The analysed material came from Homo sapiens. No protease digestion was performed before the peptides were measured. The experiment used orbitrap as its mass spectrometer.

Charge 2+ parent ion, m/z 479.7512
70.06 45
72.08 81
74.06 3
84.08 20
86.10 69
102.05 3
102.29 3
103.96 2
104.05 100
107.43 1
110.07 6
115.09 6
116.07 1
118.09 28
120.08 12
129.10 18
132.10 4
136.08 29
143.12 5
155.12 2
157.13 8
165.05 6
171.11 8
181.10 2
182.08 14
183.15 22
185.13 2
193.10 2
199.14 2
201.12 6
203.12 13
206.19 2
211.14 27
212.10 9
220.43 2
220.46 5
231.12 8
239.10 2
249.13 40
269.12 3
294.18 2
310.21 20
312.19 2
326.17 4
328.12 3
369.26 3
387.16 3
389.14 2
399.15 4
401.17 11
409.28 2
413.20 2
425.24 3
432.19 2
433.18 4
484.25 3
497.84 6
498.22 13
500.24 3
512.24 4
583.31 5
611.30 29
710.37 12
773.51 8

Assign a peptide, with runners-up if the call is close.
VADDPIVMV [99%]

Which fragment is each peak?
118.09 y1; 249.13 y2; 171.11 b2; 401.17 b4; 498.22 b5; 611.30 b6; 710.37 b7; 231.12 y2-H2O; 143.12 a2; 583.31 a6; 183.15 internal-PI-CO; 211.14 internal-PI; 310.21 internal-PIV; 326.17 internal-DPI; 328.12 internal-DDP; 399.15 internal-ADDP; 425.24 internal-DPIV; 70.06 immonium P; 72.08 immonium V; 86.10 immonium L/I; 104.05 immonium M